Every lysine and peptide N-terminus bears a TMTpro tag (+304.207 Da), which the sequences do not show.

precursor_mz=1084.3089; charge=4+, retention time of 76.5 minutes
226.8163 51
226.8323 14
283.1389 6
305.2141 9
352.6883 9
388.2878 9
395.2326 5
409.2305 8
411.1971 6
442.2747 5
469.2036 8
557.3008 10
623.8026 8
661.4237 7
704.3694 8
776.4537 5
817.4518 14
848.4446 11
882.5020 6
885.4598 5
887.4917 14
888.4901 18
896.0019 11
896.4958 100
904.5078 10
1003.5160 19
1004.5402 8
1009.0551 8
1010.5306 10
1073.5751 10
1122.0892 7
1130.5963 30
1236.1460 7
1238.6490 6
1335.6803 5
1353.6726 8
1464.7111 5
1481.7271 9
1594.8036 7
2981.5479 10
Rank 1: HDFIANGGELKPQENPNAQAIQDDLKDIDSE, 90%
Formula: C169[13C]21H300N44[15N]6O64; Precursor mass error: -5.1 ppm; Share of listed intensity explained: 40%; Bonds covered: 12 of 30; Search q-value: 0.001; Measured neutral mass: 4333.206 Da
Peak identities:
- 1010.5306: y6
- 1238.6490: y8
- 1353.6726: y9
- 1481.7271: y10
- 1594.8036: y11
- 1073.5751: y23^3
- 442.2747: b1
- 557.3008: b2
- 704.3694: b3
- 352.6883: b3^2
- 817.4518: b4
- 409.2305: b4^2
- 888.4901: b5
- 896.0019: b11^2
- 2981.5479: b22
- 1464.7111: y10-NH3
- 887.4917: b11-NH3^2
- 283.1389: internal PNA
- 411.1971: internal PNAQ
- 469.2036: internal PQEN
- 661.4237: internal DLK
- 776.4537: internal DDLK
- 305.2141: intact tag

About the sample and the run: Digestion protease: trypsin. Measured on Orbitrap Fusion Lumos.